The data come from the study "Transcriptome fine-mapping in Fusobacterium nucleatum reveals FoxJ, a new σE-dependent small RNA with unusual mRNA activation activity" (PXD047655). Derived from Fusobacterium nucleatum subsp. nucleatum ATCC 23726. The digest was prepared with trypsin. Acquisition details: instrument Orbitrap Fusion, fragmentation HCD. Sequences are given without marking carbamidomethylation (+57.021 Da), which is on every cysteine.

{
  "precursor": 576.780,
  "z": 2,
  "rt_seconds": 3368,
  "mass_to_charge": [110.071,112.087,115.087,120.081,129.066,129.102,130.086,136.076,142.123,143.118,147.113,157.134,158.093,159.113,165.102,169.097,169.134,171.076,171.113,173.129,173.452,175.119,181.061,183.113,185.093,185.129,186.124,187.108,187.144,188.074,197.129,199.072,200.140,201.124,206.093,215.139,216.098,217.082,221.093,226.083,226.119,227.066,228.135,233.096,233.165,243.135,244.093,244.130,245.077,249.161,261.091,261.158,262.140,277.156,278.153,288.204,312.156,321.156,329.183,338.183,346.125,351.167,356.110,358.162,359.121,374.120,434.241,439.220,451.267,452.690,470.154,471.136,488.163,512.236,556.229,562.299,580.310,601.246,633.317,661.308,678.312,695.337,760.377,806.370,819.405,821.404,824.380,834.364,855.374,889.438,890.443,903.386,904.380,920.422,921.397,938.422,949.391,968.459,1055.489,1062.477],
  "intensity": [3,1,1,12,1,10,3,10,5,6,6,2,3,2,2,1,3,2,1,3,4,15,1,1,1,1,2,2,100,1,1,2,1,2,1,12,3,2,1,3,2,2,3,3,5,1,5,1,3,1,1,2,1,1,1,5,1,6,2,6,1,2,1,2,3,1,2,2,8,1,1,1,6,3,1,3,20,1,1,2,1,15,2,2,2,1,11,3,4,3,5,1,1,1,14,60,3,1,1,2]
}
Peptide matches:
#1 TINEDELYR	0.99
Explained intensity: 69%; Cleavages seen: 7 of 8; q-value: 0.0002; Organism: Fusobacterium nucleatum; Precursor neutral mass: 1151.545 Da
Labelled peaks: 112.087 imm(R-17), 136.076 imm(Y), 158.093 y1-17, 175.119 y1, 187.144 a2, 197.129 b2-18, 200.140 internal IN-28, 215.139 b2, 216.098 internal NE-28, 217.082 internal ED-28, 226.083 internal NE-18, 227.066 internal ED-18, 228.135 internal IN, 243.135 internal EL, 244.093 internal NE, 245.077 internal ED, 249.161 internal LY-28, 277.156 internal LY, 312.156 b3-17, 321.156 y2-17, 329.183 b3, 338.183 y2, 356.110 internal EDE-18, 358.162 internal DEL, 359.121 internal NED, 374.120 internal EDE, 434.241 y3-17, 451.267 y3, 488.163 internal NEDE, 556.229 b5-17, 562.299 y4-18, 580.310 y4, 678.312 y5-17, 695.337 y5, 806.370 y6-18, 824.380 y6, 921.397 y7-17, 938.422 y7